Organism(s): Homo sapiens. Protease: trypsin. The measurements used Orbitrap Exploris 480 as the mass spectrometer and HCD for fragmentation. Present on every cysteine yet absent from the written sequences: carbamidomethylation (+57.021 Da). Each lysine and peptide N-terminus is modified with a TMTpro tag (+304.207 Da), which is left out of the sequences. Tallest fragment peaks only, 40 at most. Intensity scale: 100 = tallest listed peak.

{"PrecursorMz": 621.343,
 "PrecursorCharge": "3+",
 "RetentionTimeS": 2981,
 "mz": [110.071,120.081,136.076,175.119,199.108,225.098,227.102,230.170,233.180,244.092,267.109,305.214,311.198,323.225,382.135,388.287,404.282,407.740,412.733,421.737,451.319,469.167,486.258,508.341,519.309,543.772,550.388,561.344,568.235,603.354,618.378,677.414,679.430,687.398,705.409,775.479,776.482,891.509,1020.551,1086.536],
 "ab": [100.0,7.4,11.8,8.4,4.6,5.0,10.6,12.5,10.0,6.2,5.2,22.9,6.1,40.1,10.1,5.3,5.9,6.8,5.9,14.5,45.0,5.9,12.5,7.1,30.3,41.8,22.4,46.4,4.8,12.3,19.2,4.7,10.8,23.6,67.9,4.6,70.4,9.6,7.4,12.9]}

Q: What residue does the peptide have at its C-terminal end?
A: K, lysine.

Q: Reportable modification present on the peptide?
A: No, none to report.

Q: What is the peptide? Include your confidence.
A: VDVSHEDPEVK - high

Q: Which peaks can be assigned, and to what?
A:
mz,ion
110.071,Imm-H
199.108,int(PE-CO)
225.098,int(SH)
227.102,int(PE)
267.109,int(HE)
305.214,intact tag
382.135,int(HED)
404.282,b1
412.733,b5-H2O^2
421.737,b5^2
451.319,y1
469.167,int(SHED)
486.258,b6^2
519.309,b2
543.772,b7^2
550.388,y2
618.378,b3
677.414,a4
679.430,y3
687.398,b4-H2O
705.409,b4
776.482,y4
891.509,y5
1020.551,y6
1086.536,b7

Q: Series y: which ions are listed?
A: y1, y2, y3, y4, y5 and y6.

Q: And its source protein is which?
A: Immunoglobulin gamma-1 heavy chain (P0DOX5), residues 266 to 276 (other genes whose proteins hold it: 1).

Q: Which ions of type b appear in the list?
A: b1, b2, b3, b4, b5, b6 and b7.